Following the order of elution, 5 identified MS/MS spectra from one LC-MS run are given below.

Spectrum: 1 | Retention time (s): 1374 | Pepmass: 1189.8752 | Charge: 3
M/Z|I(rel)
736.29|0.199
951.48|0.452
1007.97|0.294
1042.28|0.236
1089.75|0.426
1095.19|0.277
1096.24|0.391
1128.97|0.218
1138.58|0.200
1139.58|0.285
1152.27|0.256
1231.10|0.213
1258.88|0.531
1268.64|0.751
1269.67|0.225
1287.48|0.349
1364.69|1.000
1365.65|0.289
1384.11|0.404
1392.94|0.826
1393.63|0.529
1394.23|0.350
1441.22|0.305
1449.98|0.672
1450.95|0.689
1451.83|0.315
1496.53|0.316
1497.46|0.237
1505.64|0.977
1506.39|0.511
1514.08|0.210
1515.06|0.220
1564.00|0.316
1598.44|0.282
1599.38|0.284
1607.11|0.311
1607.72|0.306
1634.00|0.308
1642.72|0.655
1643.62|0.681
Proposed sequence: NAVASVQNGPGGGPSSSSIGSASKSDESSTEETDKSR - fairly high, 90%
Modified residues: none; Monoisotopic mass: 3566.6204 Da; Precursor neutral mass: 3566.604 Da
Peak annotations: 736.29 -> y13++; 1128.97 -> y22-H2O++; 1139.58 -> y10; 1152.27 -> y36+++; 1258.88 -> b28++ or y25++; 1268.64 -> y11; 1269.67 -> y11 iso1; 1287.48 -> y26++; 1392.94 -> y29++; 1449.98 -> y30++; 1514.08 -> y31++; 1607.11 -> y33++; 1642.72 -> y34++

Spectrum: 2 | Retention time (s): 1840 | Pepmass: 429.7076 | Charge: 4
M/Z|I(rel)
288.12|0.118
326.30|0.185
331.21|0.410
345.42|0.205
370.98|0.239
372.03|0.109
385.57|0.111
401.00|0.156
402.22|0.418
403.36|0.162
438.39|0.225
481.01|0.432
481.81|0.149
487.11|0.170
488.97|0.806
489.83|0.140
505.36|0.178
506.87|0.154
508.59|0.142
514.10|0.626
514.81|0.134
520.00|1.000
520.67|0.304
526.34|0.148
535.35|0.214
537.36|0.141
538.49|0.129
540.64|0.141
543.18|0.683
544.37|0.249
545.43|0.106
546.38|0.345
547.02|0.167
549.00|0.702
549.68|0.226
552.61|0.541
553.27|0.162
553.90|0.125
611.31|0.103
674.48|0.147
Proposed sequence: ASVHCLETGEYTHIR - fairly high, 90%
Precursor neutral mass: 1714.801 Da
Peak annotations: 288.12 -> y2; 370.98 -> b7++; 438.39 -> y7++; 488.97 -> y8++; 514.10 -> b10++; 520.00 -> y13+++; 526.34 -> y4; 549.00 -> y14+++; 553.27 -> y9++; 611.31 -> b6

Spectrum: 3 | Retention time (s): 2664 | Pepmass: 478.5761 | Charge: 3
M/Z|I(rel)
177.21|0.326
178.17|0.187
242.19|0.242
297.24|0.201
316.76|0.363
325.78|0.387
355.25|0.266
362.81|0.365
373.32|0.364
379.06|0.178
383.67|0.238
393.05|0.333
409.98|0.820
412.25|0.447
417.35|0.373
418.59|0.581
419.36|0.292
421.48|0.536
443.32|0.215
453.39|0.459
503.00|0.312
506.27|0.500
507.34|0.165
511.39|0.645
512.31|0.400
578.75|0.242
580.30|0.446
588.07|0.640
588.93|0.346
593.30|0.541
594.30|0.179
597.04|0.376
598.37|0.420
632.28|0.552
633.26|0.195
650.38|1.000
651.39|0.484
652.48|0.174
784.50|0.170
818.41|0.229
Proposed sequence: LQGIVSWGSGCAQK - fairly high, 90%
Precursor neutral mass: 1432.706 Da
Peak annotations: 242.19 -> b2; 297.24 -> y6++; 325.78 -> y7++; 383.67 -> b7-H2O++; 393.05 -> b7++; 412.25 -> b4; 418.59 -> y8++; 421.48 -> b8++; 506.27 -> y5; 507.34 -> y5 iso1; 511.39 -> b5; 580.30 -> b12++; 593.30 -> y6; 594.30 -> y6 iso1; 597.04 -> y12++; 598.37 -> b6; 650.38 -> y7; 651.39 -> y7 iso1; 784.50 -> b7; 818.41 -> y8-H2O

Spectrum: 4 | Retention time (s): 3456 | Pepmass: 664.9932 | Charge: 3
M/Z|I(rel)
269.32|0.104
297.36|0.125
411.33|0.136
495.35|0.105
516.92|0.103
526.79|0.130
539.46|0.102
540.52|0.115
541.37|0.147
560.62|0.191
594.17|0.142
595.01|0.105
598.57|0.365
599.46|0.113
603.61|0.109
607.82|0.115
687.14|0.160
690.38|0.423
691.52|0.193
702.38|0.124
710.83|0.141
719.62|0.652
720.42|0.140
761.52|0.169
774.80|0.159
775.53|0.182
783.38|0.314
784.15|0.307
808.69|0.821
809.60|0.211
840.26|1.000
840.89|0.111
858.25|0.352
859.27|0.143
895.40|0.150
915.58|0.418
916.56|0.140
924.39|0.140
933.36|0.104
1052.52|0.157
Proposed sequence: QWLQEIDRYASENVNK - high, 99%
Modified residues: none; Monoisotopic mass: 1991.9701 Da; Precursor neutral mass: 1991.958 Da
Peak annotations: 560.62 -> y14+++; 598.57 -> y10++; 607.82 -> b9-H2O++; 690.38 -> y6; 691.52 -> y6 iso1; 719.62 -> y12++; 761.52 -> y7; 783.38 -> y13++; 808.69 -> b13-H2O++; 840.26 -> y14++; 895.40 -> b7-H2O; 933.36 -> y15++

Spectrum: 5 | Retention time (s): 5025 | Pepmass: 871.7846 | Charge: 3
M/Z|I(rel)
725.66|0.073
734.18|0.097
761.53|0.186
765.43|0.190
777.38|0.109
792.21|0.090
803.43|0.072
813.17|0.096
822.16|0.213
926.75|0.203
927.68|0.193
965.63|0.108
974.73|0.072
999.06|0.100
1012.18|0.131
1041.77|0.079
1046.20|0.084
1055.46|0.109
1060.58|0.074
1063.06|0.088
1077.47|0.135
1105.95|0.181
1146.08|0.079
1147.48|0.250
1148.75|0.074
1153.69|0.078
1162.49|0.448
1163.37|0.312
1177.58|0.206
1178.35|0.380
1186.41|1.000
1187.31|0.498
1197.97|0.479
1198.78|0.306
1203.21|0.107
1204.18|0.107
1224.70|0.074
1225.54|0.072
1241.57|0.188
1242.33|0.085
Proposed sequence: NKPGVYTKVCNYVSWIKQTIASN - fairly high, 90%
Precursor neutral mass: 2612.332 Da
Peak annotations: 777.38 -> b14++; 1055.46 -> b18++; 1060.58 -> y9; 1105.95 -> b19++; 1147.48 -> y10; 1162.49 -> b20++; 1186.41 -> y21++; 1197.97 -> b21++

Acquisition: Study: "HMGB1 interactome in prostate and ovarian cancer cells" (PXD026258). The analysed material came from Homo sapiens. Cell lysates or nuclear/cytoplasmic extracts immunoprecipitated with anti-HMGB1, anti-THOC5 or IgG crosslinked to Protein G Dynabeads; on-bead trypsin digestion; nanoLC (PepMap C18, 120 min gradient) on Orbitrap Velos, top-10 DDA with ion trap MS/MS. Experimental condition: strain: PC-3; material: cancer cells; treatment: anti-THOC5 immunoprecipitation. The proteins underwent trypsin digestion. Instrument = LTQ Orbitrap Velos; fragmentation = CID. Expect fragment mass errors of up to 0.5 m/z.